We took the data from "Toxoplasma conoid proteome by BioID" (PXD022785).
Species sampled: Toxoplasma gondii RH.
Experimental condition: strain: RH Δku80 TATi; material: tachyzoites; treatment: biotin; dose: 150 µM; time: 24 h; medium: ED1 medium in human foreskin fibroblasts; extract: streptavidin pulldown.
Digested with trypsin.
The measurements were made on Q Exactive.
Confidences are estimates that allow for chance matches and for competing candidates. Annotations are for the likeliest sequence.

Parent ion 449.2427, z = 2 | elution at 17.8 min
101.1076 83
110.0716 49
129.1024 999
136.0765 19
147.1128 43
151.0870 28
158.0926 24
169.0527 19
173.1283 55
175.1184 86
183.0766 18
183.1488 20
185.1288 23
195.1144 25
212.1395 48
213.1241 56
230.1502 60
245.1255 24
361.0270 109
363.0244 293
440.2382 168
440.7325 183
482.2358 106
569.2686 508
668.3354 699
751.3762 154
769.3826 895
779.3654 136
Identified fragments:
y1 +R 175.1184
y4 +GYS 482.2358
y5 +S 569.2686
y6 +V 668.3354
y7 +T 769.3826
b2 +KT 230.1502
y1-17 158.0926
y2-17 245.1255
y7-18 751.3762
b2-18 212.1395
b2-17 213.1241
a1 101.1076
precursor-18^2 440.2382
precursor-17^2 440.7325
Y immonium 136.0765
Peptide candidates:
1. KTVSGYSR - 99%
PTMs: none
Calculated mass: 896.4716 Da
Share of listed intensity explained: 63%
Bond coverage: 5 of 7
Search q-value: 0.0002
Protein: 60S ribosomal protein L8, putative (BN1205_045200, B9PU56)
Location: 156-163
Stretches of unproven order: G5-S7